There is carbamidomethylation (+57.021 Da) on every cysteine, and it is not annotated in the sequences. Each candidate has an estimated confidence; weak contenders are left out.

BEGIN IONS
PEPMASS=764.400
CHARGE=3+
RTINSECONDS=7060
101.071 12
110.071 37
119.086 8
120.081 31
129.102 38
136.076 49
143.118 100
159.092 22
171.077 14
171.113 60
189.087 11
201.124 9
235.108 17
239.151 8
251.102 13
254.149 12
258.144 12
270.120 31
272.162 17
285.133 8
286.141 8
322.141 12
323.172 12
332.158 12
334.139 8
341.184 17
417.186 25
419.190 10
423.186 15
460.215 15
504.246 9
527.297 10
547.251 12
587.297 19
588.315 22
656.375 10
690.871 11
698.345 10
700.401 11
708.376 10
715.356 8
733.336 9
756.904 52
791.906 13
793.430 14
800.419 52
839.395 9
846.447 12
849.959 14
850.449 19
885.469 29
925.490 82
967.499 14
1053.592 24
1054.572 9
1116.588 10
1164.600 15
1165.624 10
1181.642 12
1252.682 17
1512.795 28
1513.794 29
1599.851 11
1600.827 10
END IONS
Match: GITSYAVSPYAQKPLQGIFHN (99%)
Intensity explained: 75% | Cleavages seen: 15 of 20 | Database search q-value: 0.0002 | Taxon: Saccharomyces cerevisiae | Specificity: one end was not made by the enzyme | Order not fixed by the main ion series: G1-I2, S4-Y5, P14-L15, G17-I18, H20-N21
Interpreted peaks: 101.071 -> immonium Q, 110.071 -> immonium H, 120.081 -> immonium F, 136.076 -> immonium Y, 143.118 -> a2, 171.077 -> int TS-H2O, 171.113 -> b2, 189.087 -> int TS, 235.108 -> int YA, 251.102 -> int SY, 254.149 -> b3-H2O, 258.144 -> int AVS, 270.120 -> y2, 272.162 -> b3, 285.133 -> int FH, 322.141 -> int SYA, 341.184 -> b4-H2O, 417.186 -> y3, 419.190 -> int SPYA, 423.186 -> int TSYA, 504.246 -> b5-H2O, 527.297 -> y9++, 587.297 -> y5, 588.315 -> int PYAQK, 656.375 -> int PLQGIF, 708.376 -> y12++, 715.356 -> y6, 756.904 -> y13++, 791.906 -> y14-NH3++, 800.419 -> y14++, 849.959 -> y15++, 885.469 -> y16++, 925.490 -> y8, 1053.592 -> y9, 1181.642 -> y10, 1252.682 -> y11, 1512.795 -> y13, 1513.794 -> y13 13C, 1599.851 -> y14

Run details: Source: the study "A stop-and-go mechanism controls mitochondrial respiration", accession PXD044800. Organism of origin: Saccharomyces cerevisiae. The sample: material: mitochondria. The protein sample was treated with trypsin for digestion. Acquisition was done on Orbitrap Exploris 480.